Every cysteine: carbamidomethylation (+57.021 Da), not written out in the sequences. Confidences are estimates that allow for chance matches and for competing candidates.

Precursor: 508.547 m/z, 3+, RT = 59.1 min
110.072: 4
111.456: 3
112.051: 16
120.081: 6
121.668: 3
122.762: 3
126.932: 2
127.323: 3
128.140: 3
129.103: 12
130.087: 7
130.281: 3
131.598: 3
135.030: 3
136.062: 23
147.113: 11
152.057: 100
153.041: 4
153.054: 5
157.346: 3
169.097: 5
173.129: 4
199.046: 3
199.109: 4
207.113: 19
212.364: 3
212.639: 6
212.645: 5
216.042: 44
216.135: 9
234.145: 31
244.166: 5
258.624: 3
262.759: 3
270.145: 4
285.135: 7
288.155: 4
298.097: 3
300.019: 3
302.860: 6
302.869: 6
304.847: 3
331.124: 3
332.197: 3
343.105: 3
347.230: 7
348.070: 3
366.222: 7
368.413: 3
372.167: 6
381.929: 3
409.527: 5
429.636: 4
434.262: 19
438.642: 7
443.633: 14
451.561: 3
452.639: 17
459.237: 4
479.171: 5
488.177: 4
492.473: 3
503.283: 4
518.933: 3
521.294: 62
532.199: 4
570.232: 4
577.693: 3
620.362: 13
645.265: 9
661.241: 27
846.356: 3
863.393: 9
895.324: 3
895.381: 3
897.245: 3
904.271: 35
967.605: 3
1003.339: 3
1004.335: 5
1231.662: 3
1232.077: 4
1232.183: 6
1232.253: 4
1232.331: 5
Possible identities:
1. SFHCEY[+79.9663]VSSLSK (confidence 99%)
Chemical formula: C63H95N16O24PS
Backbone bonds with an ion: 10 of 11
From protein: V-type proton ATPase subunit S1 (ATP6AP1, Q15904)
Protein's organism: Homo sapiens
Measured neutral mass: 1522.619 Da
Cleavage: one end was not made by the enzyme
Fragment ions:
imm(H)	110.07
imm(F)	120.08
y1-H2O	129.10
y1-NH3	130.09
y1	147.11
a2	207.11
imm(Y(ph))	216.04
y2-H2O	216.14
y2	234.15
int(SSL-H2O)	270.15
int(FH)	285.14
int(SSL)	288.16
int(HC)	298.10
b5^2+	331.12
int(Y[+79.9663]V)	343.11
y3	347.23
b3	372.17
y4	434.26
b6-H2O^2+	443.63
b6^2+	452.64
y5-H2O	503.28
y5	521.29
b4	532.20
y6	620.36
y10^2+	645.27
b5	661.24
y7	863.39
b6	904.27
b7	1003.34

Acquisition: Material from Homo sapiens was analysed. The proteins underwent trypsin digestion. Fragmentation: HCD; instrument: Q Exactive HF.